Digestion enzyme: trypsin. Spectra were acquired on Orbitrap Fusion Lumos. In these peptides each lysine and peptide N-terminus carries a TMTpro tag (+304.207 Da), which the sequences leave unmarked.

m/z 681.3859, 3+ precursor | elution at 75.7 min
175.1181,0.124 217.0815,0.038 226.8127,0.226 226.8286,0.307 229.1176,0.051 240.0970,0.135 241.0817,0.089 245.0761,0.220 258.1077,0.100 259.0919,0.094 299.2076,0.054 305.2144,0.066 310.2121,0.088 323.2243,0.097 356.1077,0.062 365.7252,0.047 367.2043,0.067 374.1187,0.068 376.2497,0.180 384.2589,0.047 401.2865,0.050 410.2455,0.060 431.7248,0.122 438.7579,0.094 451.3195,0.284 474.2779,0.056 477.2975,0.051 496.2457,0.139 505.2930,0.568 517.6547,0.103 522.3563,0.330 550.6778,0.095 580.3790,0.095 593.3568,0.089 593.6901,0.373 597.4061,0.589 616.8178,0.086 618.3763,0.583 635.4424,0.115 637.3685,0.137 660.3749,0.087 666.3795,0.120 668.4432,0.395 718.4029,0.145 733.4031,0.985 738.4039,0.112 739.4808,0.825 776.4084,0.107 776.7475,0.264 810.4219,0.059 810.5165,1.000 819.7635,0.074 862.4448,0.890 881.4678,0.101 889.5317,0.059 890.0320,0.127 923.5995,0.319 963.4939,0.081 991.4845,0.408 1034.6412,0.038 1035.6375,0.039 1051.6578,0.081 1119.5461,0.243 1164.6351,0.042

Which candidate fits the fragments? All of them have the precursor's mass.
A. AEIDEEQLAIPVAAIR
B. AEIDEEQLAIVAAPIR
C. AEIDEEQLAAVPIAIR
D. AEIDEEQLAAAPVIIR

AEIDEEQLAAAPVIIR, choice D. Counting the matched b and y ions gives 12 for A, 12 for B, 13 for C and 16 for D.

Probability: 0.99
Peak annotations: y1 175.1181; y3 401.2865; y5 597.4061; y5++ 299.2076; y6 668.4432; y7 739.4808; y8 810.5165; y9 923.5995; y10 1051.6578; b1 376.2497; b2 505.2930; b3 618.3763; b4 733.4031; b5 862.4448; b6 991.4845; b7 1119.5461; y3-NH3 384.2589; y5-NH3 580.3790; y10-NH3 1034.6412; a2 477.2975; a6 963.4939; DE-CO internal 217.0815; ID internal 229.1176; EQ-H2O internal 240.0970; EE-H2O internal 241.0817; DE internal 245.0761; EQ internal 258.1077; EE internal 259.0919; PVI internal 310.2121; DEE-H2O internal 356.1077; DEE internal 374.1187; cleaved tag 305.2144; y10-NH3 M+1 1035.6375